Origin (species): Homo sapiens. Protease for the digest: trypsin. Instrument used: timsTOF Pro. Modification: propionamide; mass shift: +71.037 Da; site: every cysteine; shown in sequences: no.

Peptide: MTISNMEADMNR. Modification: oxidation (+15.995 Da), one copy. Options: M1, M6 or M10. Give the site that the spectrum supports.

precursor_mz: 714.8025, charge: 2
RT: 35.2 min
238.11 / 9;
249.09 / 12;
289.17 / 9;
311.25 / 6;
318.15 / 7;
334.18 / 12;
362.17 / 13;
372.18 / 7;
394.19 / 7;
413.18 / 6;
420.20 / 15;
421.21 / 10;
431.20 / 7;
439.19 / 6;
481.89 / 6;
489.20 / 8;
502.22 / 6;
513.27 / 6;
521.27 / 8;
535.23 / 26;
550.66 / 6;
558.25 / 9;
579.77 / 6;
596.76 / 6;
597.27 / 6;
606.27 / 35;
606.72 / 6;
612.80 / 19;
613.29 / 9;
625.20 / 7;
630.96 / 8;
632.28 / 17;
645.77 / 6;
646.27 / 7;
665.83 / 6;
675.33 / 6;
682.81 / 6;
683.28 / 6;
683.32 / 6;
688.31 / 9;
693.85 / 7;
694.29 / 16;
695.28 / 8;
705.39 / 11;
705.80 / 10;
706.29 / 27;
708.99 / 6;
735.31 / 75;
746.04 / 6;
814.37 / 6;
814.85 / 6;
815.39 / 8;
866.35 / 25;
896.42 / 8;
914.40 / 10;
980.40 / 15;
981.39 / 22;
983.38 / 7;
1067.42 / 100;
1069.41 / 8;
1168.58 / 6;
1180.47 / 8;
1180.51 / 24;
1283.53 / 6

Answer: M1 (M(ox)TISNMEADMNR). Judged by y(7) at 866.35, y(9) at 1067.42 and y(10) at 1180.51, the fit is to M1 and not to M6. Evidence: y(5) at 606.27, y(6) at 735.31 and y(9) at 1067.42. Fits M1. Does not fit M10.

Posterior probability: 0.99
Ion assignments:
y(2) 289.17
y(3) 420.20
y(4) 535.23
y(5) 606.27
y(6) 735.31
y(7) 866.35
y(8) 980.40
y(9) 1067.42
y(10) 1180.51
b(2) 249.09
b(3) 362.17
b(6) 694.29
y(11)-H2O²⁺ 632.28
b(4)-H2O 431.20
a(3) 334.18
parent-H2O²⁺ 705.80
parent-NH3²⁺ 706.29